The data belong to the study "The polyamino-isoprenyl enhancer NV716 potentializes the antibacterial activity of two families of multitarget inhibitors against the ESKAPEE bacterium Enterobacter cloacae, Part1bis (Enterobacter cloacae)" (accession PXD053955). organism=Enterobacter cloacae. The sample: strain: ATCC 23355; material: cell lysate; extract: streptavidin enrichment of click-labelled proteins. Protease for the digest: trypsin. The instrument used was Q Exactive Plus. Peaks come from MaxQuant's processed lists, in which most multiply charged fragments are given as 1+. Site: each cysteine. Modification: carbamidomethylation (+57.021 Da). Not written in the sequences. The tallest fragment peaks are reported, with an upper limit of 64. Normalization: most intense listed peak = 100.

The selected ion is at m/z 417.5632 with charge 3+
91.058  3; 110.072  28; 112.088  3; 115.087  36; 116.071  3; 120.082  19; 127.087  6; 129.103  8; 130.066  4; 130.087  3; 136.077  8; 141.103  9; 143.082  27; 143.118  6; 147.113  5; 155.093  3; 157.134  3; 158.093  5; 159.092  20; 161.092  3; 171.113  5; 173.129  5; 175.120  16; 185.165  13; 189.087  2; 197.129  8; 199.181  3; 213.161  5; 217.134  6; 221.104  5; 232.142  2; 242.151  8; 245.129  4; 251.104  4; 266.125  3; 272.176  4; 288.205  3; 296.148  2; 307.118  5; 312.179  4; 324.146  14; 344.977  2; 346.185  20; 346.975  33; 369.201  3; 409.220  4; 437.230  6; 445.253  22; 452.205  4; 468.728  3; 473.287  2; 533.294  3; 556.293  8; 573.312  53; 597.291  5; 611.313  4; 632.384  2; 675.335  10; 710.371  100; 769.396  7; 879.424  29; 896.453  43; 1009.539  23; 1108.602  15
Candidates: {"AAVLWHQVGGGR": "very strong"}
Modifications: none; Elemental formula: C56H87N19O14; Calculated monoisotopic mass: 1249.6680 Da; Error: -0.2 ppm; Intensity explained: 70%; Source protein: High frequency lysogenization protein HflD homolog (hflD, A0A4V1Q6A0); Neutral mass: 1249.668 Da; Stretches of unproven order: none
Interpreted peaks: 175.120 y1 | 232.142 y2 | 346.185 y4 | 445.253 y5 | 573.312 y6 | 710.371 y7 | 896.453 y8 | 1009.539 y9 | 1108.602 y10 | 143.082 b2 | 242.151 b3 | 158.093 y1-NH3 | 879.424 y8-NH3 | 115.087 a2 | 143.118 internal-AV-CO | 171.113 internal-AV | 185.165 internal-VL-CO | 213.161 internal-VL | 266.125 internal-HQ | 324.146 internal-WH | 437.230 internal-LWH | 452.205 internal-WHQ | 110.072 imm. H | 112.088 imm. R-NH3 | 159.092 imm. W